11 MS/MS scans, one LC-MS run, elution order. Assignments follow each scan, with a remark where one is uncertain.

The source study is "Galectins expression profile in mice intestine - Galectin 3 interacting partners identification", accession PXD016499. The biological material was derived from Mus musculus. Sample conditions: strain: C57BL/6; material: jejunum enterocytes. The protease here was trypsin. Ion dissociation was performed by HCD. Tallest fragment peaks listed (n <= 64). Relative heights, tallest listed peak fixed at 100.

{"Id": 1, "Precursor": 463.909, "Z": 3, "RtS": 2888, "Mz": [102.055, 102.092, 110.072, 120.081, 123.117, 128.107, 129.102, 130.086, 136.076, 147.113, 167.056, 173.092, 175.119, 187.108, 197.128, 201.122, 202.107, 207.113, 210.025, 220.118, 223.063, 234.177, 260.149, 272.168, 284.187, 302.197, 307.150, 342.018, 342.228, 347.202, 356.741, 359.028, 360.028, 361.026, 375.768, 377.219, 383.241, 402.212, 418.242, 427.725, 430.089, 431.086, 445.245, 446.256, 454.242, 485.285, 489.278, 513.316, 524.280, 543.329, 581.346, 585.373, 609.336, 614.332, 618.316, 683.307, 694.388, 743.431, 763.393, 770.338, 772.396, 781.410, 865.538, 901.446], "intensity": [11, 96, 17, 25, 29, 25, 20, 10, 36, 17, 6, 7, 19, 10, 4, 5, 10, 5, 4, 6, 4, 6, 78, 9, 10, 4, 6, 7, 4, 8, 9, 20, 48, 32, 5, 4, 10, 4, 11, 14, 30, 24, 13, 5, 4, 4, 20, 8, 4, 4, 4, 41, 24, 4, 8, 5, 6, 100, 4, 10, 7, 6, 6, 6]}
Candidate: [Acetyl]-RLAPEYEAAATR
ID confidence: less likely
Observed mass: 1388.705 Da
Fragment ions: 136.076 (immonium Y) | 609.336 (b5) | 489.278 (y5) | 175.119 (y1) | 418.242 (y4) | 102.055 (immonium E) | 383.241 (b3) | 347.202 (y3) | 618.316 (y6) | 772.396 (b6) | 901.446 (b7)

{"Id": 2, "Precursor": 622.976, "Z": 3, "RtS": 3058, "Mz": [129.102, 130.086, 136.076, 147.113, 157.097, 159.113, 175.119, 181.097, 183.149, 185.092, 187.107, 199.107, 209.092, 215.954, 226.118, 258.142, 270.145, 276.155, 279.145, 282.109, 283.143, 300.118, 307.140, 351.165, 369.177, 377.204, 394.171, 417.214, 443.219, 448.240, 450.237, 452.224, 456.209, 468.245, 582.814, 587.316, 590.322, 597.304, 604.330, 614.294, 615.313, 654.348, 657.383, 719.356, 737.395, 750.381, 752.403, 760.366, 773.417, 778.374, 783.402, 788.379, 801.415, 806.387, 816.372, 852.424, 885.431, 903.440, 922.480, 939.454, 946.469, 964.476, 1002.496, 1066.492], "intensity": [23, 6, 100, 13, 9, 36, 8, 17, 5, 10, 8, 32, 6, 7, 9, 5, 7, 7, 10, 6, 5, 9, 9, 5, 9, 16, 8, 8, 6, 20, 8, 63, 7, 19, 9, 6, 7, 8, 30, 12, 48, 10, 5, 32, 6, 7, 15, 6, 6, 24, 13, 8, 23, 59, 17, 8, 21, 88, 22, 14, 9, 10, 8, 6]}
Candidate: SVPMSTVVYPSDGVATEK
ID confidence: more likely than not
Observed mass: 1865.906 Da
Fragment ions: 136.076 (immonium Y) | 903.440 (y9) | 452.224 (y9(2+)) | 806.387 (y8) | 615.313 (internal PMSTVV) | 159.113 (a2) | 719.356 (y7) | 604.330 (y6) | 129.102 (y1-18) | 801.415 (b8) | 885.431 (y9-18) | 448.240 (y4) | 377.204 (y3) | 783.402 (b8-18) | 147.113 (y1) | 964.476 (b9) | 185.092 (internal PS) | 946.469 (b9-18) | 157.097 (internal GV) | 300.118 (internal PSD) | 788.379 (y8-18) | 187.107 (b2) | 276.155 (y2) | 456.209 (internal PSDGV) | 130.086 (y1-17) | 443.219 (y9-18(2+)) | 773.417 (a8) | 282.109 (internal PSD-18) | 258.142 (y2-18)

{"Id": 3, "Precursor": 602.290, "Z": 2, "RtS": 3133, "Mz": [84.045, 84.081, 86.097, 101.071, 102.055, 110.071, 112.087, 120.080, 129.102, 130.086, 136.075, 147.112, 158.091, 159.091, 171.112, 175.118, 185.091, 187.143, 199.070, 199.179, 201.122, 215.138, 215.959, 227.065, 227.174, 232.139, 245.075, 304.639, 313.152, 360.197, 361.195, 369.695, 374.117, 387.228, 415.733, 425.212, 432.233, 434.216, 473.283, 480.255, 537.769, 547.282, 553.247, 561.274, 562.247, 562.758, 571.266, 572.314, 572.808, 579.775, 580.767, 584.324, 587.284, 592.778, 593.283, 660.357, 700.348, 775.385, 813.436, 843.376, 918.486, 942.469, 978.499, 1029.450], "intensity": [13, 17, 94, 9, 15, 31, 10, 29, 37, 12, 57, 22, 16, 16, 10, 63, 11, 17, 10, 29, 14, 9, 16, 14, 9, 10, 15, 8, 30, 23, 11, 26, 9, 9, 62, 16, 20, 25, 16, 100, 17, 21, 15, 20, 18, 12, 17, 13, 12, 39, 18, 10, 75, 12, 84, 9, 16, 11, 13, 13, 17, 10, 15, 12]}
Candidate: [Acetyl]-SDELREAWR
ID confidence: highly likely
Formula: C51H78N16O18; Observed mass: 1202.565 Da
Fragment ions: 480.255 (y7(2+)) | 86.097 (immonium L/I) | 593.283 (parent-18(2+)) | 175.118 (y1) | 415.733 (y6(2+)) | 313.152 (b5-18(2+)) | 561.274 (y4) | 432.233 (y3) | 537.769 (y8(2+)) | 158.091 (y1-17) | 159.091 (immonium W) | 700.348 (y5-17) | 245.075 (b2) | 102.055 (a1) | 227.065 (b2-18) | 813.436 (y6-17) | 84.045 (immonium E-18) | 843.376 (b7) | 1029.450 (b8) | 361.195 (y2) | 942.469 (y7-17) | 112.087 (immonium R-17) | 374.117 (b3)

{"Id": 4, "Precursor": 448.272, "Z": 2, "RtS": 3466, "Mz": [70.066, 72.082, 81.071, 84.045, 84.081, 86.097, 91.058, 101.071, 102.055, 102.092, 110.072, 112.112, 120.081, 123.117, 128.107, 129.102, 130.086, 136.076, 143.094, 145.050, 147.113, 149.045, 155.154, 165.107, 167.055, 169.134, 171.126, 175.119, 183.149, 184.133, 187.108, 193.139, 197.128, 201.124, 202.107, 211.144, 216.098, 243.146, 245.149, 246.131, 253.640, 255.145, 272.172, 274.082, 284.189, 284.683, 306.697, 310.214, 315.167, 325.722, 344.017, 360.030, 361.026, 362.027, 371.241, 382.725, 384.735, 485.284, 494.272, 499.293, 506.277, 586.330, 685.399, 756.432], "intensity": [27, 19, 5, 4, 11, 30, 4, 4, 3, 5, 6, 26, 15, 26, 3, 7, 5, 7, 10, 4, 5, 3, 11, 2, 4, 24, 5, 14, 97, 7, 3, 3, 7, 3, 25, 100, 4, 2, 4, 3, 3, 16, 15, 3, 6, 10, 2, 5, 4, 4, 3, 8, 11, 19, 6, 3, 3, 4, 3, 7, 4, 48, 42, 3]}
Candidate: [Delta:H(2)C(2)]-LAVSQVPR
ID confidence: highly likely
Observed mass: 894.529 Da
Fragment ions: 211.144 (b2) | 183.149 (a2) | 586.330 (y5) | 685.399 (y6) | 86.097 (immonium L/I) | 70.066 (immonium P) | 112.112 (a1) | 169.134 (internal VP-28) | 72.082 (immonium V) | 255.145 (y2-17) | 272.172 (y2) | 175.119 (y1) | 197.128 (internal VP) | 499.293 (y4) | 371.241 (y3) | 310.214 (b3) | 101.071 (immonium Q) | 315.167 (internal VSQ) | 84.045 (immonium Q-17) | 216.098 (internal SQ) | 187.108 (internal VS) | 756.432 (y7)

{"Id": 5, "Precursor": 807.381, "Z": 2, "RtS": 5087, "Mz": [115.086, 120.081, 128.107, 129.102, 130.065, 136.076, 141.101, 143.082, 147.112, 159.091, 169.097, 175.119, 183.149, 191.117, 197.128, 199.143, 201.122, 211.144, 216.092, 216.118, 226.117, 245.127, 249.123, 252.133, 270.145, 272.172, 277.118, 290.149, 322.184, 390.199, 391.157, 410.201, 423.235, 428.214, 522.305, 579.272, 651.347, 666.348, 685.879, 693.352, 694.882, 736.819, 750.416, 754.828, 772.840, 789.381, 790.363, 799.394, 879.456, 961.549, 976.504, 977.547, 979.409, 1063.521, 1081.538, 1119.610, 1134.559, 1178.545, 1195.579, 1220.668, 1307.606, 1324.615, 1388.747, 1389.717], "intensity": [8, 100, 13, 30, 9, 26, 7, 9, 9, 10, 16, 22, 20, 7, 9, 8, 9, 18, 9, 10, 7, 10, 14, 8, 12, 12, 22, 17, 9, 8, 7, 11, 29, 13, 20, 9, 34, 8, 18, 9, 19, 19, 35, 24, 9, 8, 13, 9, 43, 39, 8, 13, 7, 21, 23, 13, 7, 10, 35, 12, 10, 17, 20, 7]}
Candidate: AAFENW[Oxidation]EVEVTFR
ID confidence: highly likely
Formula: C74H104N18O23; Observed mass: 1612.747 Da
Fragment ions: 120.081 (immonium F) | 879.456 (y7) | 1195.579 (y9) | 750.416 (y6) | 651.347 (y5) | 423.235 (y3) | 1081.538 (y8) | 277.118 (internal FE) | 175.119 (y1) | 1063.521 (y8-18) | 522.305 (y4) | 290.149 (b3) | 1324.615 (y10) | 249.123 (internal TF) | 159.091 (immonium W) | 1178.545 (y9-17) | 1307.606 (y10-17) | 143.082 (b2) | 322.184 (y2) | 201.122 (internal VT) | 115.086 (a2)

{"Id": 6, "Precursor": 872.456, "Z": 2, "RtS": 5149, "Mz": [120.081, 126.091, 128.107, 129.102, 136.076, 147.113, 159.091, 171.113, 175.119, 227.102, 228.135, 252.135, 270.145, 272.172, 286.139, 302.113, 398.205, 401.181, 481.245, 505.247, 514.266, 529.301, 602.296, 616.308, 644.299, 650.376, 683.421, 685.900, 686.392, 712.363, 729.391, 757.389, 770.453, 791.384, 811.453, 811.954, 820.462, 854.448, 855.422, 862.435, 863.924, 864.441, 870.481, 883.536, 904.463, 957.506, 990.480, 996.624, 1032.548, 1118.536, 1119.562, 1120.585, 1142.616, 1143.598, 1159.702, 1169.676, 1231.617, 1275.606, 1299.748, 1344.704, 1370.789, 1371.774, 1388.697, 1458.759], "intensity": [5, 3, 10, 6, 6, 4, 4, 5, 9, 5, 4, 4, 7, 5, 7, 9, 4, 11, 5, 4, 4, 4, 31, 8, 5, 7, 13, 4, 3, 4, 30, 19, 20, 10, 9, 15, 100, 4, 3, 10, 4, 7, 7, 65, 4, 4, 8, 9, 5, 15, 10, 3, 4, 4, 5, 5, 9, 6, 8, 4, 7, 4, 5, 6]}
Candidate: [Acetyl]-KDPELSGIFLPPC[Carbamidomethyl]TK
ID confidence: more likely than not
Close rivals: K[Acetyl]DPELSGIFLPPC[Carbamidomethyl]TK [less likely]
Same sequence; the site is what is uncertain.
Observed mass: 1742.897 Da
Fragment ions (best match): 602.296 (y5) | 862.435 (y7) | 286.139 (b2) | 864.441 (b8-18) | 1458.759 (y13) | 129.102 (y1-18) | 120.081 (immonium F) | 1032.548 (y9) | 171.113 (b1) | 712.363 (b6) | 957.506 (y8-18) | 1142.616 (b10) | 863.924 (parent-17(2+)) | 505.247 (y4) | 147.113 (y1) | 1344.704 (y12-17)

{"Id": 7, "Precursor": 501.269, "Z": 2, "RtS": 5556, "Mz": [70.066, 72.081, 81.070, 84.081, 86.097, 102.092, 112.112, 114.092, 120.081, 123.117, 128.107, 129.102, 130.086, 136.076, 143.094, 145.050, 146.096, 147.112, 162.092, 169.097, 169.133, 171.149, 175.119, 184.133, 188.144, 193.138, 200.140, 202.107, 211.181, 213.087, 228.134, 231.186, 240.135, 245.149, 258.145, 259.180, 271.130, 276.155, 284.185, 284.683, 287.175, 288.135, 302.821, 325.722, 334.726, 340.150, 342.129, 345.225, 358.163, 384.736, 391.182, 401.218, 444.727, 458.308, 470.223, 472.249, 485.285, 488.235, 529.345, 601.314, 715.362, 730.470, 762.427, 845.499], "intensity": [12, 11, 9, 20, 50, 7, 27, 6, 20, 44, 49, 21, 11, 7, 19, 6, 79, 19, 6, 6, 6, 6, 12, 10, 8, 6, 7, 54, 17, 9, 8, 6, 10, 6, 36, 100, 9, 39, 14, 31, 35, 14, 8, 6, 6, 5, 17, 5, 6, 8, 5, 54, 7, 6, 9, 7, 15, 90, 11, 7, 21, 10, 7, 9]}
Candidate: [Delta:H(2)C(2)]-IFNIPDEK
ID confidence: highly likely
Observed mass: 1000.523 Da
Fragment ions: 259.180 (a2) | 488.235 (y4) | 401.218 (b3) | 86.097 (immonium L/I) | 276.155 (y2) | 258.145 (y2-18) | 287.175 (b2) | 112.112 (a1) | 129.102 (y1-18) | 715.362 (y6) | 84.081 (immonium K-17) | 120.081 (immonium F) | 147.112 (y1) | 342.129 (internal PDE) | 70.066 (immonium P) | 130.086 (y1-17) | 213.087 (internal PD) | 470.223 (y4-18) | 228.134 (internal NI) | 601.314 (y5) | 200.140 (internal NI-28) | 391.182 (y3)

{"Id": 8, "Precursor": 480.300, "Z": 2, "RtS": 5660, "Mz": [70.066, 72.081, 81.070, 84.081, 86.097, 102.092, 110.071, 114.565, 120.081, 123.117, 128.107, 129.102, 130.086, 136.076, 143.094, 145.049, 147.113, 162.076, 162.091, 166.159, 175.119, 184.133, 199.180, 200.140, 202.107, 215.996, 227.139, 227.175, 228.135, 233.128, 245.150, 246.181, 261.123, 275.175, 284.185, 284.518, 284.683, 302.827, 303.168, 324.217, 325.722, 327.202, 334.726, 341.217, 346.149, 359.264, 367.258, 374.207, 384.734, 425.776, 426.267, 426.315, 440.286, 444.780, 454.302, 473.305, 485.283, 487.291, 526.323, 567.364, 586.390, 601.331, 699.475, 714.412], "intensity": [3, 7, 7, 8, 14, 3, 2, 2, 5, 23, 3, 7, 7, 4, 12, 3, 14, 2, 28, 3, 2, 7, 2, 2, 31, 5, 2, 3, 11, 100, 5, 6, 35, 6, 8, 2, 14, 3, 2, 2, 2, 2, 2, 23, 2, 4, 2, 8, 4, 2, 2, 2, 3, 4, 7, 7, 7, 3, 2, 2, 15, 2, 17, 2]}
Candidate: [Delta:H(2)C(2)]-AYILNLVK
ID confidence: more likely than not
Observed mass: 958.585 Da
Fragment ions: 233.128 (a2) | 261.123 (b2) | 341.217 (internal ILN) | 699.475 (y6) | 586.390 (y5) | 86.097 (immonium L/I) | 147.113 (y1) | 228.135 (internal LN) | 374.207 (b3) | 84.081 (immonium K-17) | 129.102 (y1-18) | 473.305 (y4) | 454.302 (internal ILNL) | 72.081 (immonium V) | 130.086 (y1-17) | 246.181 (y2) | 136.076 (immonium Y) | 359.264 (y3) | 70.066 (a1) | 440.286 (internal LNLV) | 227.175 (internal IL) | 487.291 (b4) | 199.180 (internal IL-28) | 327.202 (internal NLV) | 601.331 (b5) | 200.140 (internal LN-28) | 714.412 (b6)

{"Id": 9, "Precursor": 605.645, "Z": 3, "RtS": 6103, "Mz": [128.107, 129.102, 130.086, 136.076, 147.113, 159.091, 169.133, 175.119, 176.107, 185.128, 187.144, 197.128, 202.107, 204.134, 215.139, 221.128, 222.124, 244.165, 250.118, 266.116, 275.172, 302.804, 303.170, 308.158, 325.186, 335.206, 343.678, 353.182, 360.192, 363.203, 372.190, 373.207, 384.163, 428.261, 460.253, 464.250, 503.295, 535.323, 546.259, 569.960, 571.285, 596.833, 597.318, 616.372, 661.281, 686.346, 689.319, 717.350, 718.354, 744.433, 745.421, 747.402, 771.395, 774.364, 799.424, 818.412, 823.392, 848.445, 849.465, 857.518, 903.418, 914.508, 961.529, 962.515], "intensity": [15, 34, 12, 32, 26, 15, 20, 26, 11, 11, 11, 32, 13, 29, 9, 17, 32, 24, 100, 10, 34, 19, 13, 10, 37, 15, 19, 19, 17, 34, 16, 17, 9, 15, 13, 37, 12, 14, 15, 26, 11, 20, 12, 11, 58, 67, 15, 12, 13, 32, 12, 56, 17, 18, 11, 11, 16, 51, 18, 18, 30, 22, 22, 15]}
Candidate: [Delta:H(2)C(2)]-IYGADDIELLPEAQNK
ID confidence: highly likely
Observed mass: 1813.913 Da
Fragment ions: 686.346 (y6) | 661.281 (b6) | 129.102 (y1-18) | 275.172 (a2) | 136.076 (immonium Y) | 903.418 (b8) | 147.113 (y1) | 343.678 (y6(2+)) | 774.364 (b7) | 360.192 (b3) | 372.190 (y3-17) | 546.259 (b5) | 460.253 (y4) | 303.170 (b2) | 130.086 (y1-17) | 571.285 (y5-18) | 799.424 (y7)

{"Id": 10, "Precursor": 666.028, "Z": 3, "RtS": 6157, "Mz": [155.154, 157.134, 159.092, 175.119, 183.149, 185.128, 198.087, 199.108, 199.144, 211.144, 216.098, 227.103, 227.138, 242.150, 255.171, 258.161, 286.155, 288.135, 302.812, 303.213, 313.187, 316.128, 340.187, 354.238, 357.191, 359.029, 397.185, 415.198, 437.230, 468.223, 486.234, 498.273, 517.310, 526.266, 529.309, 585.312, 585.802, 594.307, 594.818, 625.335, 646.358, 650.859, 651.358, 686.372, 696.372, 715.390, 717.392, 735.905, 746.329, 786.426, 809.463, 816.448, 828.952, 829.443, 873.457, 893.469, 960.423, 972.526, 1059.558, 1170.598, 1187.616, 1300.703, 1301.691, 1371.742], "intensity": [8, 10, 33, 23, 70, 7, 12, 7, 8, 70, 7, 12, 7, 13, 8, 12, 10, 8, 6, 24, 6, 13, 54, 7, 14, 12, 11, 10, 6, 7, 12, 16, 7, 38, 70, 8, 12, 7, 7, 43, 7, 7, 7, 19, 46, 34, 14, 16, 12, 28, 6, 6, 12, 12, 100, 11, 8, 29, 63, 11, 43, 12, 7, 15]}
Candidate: [Delta:H(2)C(2)]-LAEWVAIQSVSAWPEKR
ID confidence: highly likely
Observed mass: 1995.062 Da
Fragment ions: 873.457 (y7) | 529.309 (y4) | 211.144 (b2) | 183.149 (a2) | 1059.558 (y9) | 340.187 (b3) | 696.372 (b6) | 625.335 (b5) | 1187.616 (y10) | 526.266 (b4) | 715.390 (y5) | 159.092 (immonium W) | 972.526 (y8) | 786.426 (y6) | 303.213 (y2) | 175.119 (y1) | 686.372 (y12(2+)) | 498.273 (a4) | 735.905 (y13(2+)) | 1371.742 (y12) | 357.191 (internal WVA) | 316.128 (internal EW) | 242.150 (internal IQ) | 585.802 (y10-17(2+)) | 1300.703 (y11) | 486.234 (internal AEWV) | 828.952 (y14(2+)) | 258.161 (internal WV-28) | 198.087 (internal QS-18) | 227.103 (internal PE) | 1170.598 (y10-17) | 893.469 (y15(2+)) | 397.185 (internal EWV-18) | 157.134 (internal AI-28) | 415.198 (internal EWV) | 286.155 (internal WV) | 585.312 (y10-18(2+)) | 288.135 (internal EW-28) | 651.358 (y11(2+) iso1) | 594.307 (y10(2+)) | 650.859 (y11(2+)) | 185.128 (internal AI) | 216.098 (internal QS) | 199.108 (internal PE-28) | 809.463 (b7) | 437.230 (y7(2+)) | 313.187 (internal AIQ)

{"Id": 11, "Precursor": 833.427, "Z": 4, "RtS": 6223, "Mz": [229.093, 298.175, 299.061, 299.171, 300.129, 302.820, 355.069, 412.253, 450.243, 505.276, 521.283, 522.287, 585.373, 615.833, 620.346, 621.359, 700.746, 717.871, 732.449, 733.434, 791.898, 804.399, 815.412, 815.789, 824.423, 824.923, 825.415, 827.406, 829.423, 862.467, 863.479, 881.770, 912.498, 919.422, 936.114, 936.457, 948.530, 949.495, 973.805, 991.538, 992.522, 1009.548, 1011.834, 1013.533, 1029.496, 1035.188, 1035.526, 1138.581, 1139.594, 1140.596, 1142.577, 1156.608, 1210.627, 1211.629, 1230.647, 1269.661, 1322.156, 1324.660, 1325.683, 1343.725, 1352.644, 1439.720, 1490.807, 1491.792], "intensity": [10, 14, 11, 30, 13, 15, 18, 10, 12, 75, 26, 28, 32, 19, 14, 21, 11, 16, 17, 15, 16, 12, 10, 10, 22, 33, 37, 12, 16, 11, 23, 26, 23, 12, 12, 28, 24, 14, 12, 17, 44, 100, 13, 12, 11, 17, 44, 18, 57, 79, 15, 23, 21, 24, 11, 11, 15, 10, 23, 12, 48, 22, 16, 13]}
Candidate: VQALIYPALQALDTNVPSQQEGSHFPVLTR + a potassium ion in place of a proton (+37.956 Da) (site open)
ID confidence: about even
Observed mass: 3329.679 Da
Fragment ions: 1035.526 (y28(3+) iso1) | 585.373 (y5) | 299.171 (b3) | 936.457 (y25(3+) iso1) | 881.770 (y24(3+)) | 1035.188 (y28(3+)) | 732.449 (y6) | 791.898 (y14(2+)) | 1322.156 (y24(2+)) | 1142.577 (y10) | 973.805 (y26(3+)) | 1013.533 (y9) | 936.114 (y25(3+)) | 412.253 (b4)